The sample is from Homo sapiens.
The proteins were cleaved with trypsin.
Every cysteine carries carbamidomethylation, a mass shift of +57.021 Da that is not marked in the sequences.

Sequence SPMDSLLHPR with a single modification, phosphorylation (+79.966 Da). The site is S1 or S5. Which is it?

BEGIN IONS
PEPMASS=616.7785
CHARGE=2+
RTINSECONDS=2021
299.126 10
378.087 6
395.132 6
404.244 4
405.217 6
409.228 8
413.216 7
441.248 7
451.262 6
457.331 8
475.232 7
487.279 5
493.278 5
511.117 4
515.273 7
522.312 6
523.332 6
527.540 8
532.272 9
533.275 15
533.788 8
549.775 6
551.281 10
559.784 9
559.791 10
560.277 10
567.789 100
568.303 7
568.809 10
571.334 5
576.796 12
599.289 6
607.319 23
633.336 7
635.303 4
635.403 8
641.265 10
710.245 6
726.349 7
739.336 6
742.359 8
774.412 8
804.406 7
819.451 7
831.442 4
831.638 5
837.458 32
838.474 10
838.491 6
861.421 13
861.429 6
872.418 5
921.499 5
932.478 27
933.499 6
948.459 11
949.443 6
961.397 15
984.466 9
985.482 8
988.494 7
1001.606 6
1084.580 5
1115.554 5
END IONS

S1 accounts for b4 at 511.117, y9++ at 533.275 and y7 at 837.458, which S5 cannot do. Answer: S1 (S(ph)PMDSLLHPR).

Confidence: 99%
Annotated peaks:
409.228: y3
522.312: y4
635.403: y5
837.458: y7
533.275: y9++
511.117: b4
961.397: b8
819.451: y7-H2O
378.087: b3-H2O
726.349: b7-H3PO4
567.789: p-H3PO4++
451.262: int SLLH